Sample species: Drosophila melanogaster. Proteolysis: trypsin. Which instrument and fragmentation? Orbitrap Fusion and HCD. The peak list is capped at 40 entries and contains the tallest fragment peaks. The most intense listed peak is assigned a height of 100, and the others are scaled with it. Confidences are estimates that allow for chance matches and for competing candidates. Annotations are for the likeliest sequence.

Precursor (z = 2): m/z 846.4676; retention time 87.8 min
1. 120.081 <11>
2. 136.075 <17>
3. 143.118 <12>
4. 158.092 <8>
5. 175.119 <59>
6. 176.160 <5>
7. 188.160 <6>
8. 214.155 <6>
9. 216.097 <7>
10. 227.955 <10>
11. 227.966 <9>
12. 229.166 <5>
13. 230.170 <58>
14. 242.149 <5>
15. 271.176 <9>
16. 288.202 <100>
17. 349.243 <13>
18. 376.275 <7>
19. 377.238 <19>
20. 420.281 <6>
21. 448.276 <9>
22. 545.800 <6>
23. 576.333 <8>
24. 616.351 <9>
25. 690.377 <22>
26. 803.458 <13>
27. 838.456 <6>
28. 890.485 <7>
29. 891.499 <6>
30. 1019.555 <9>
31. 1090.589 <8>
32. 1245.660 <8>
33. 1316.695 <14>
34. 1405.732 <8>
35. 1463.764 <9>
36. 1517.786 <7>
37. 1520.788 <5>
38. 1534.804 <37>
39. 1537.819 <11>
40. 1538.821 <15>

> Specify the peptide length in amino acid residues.
The peptide is 13 residues long.

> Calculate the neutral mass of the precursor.
The calculation (m/z − 1.00728) × 2 returns 1690.921 Da.

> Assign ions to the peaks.
y1 +R 175.12, y2 +I 288.20, b1 +[+229.1629]-F 377.24, b2 +A 448.28, b3 +Q 576.33, b4 +N 690.38, b5 +I 803.46, b6 +S 890.49, y1-NH3 158.09, y2-NH3 271.18, a1 349.24, a2 420.28, int. SQ 216.10, imm. F 120.08, cleaved tag 230.17

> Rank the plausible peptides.
[+229.1629]-FAQNISQALSDIR
Match confidence: 0.99
Other candidates: none found

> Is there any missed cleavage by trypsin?
None were missed.

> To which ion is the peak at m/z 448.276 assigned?
The peak at m/z 448.276 is b2: the first 2 residues (FA), charge 1+.